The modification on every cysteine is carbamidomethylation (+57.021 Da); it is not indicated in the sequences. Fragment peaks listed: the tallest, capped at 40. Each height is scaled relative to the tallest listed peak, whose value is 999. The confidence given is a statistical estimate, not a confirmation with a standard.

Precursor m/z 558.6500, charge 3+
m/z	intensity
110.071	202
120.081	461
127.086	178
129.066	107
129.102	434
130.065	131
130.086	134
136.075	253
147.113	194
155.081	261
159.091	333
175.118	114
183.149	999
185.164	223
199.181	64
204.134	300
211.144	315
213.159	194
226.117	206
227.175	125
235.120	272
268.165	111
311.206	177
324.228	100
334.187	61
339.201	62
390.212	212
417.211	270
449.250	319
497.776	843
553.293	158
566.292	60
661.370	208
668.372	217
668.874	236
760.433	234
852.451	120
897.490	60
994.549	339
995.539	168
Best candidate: AGPIIVEPHVTAVWGK, high, 99%
Bond coverage: 10 of 15
Protein match: Nectin-3 (NECTIN3, Q9NQS3)
Organism: Homo sapiens
Neutral mass: 1672.928 Da
Order taken from the database: A1-G2, I5-E7, T11-V13
Peak annotations: 147.113: y1 | 204.134: y2 | 390.212: y3 | 661.370: y6 | 760.433: y7 | 897.490: y8 | 449.250: y8++ | 994.549: y9 | 497.776: y9++ | 668.372: y12++ | 129.066: b2 | 226.117: b3 | 339.201: b4 | 129.102: y1-H2O | 130.086: y1-NH3 | 553.293: y10-H2O++ | 311.206: a4 | 127.086: int GP-CO | 155.081: int GP | 183.149: int PI-CO | 185.164: int IV-CO | 199.181: int II-CO | 211.144: int PI | 213.159: int IV | 227.175: int II | 235.120: int PH | 268.165: int GPI | 324.228: int PII | 334.187: int PHV | 110.071: imm. H | 159.091: imm. W | 668.874: y12++ isotope

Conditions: The sample was obtained from Homo sapiens. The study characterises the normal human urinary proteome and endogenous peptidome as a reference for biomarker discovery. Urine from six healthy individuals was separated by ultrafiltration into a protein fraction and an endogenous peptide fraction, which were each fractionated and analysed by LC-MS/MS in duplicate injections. Recorded for this sample: material: urine; clinical group: healthy; extract: protein fraction (ultrafiltration retentate, digested); fraction: fraction 6; method: LC-MS/MS, Q Exactive. Which fragmentation method? HCD.